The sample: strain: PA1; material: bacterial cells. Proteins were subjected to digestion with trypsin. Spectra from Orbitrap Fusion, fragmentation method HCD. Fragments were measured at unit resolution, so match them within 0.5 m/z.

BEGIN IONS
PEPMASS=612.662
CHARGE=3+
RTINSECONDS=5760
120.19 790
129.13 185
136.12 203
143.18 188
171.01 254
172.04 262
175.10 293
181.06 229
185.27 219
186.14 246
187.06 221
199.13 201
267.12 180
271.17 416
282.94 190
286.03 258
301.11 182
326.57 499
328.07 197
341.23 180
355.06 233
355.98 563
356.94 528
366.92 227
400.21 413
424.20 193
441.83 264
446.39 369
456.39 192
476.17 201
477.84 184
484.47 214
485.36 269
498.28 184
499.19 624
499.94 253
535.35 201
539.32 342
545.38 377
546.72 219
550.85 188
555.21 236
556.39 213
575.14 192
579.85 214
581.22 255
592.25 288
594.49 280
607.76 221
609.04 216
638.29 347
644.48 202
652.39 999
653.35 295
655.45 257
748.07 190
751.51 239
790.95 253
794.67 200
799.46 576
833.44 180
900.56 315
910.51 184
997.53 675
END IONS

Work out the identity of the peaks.
| m/z | ion |
|---|---|
| 498.28 | y4 |
| 555.21 | y5 |
| 652.39 | y6 |
| 799.46 | y7 |
| 900.56 | y8 |
| 997.53 | y9 |
| 833.44 | y16^2+ |
| 172.04 | b2 |
| 271.17 | b3 |
| 400.21 | b4 |
| 655.45 | b7 |
| 129.13 | y1-18 |
| 499.19 | b5 or y9^2+ |
| 120.19 | F immonium |
| 653.35 | y6 iso1 |

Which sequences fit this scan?
NGVEVVGLAPTFPGGFFK
Confidence: 99%
Alternative assignments: none

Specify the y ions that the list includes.
y4, y5, y6, y7, y8, y9 and y16.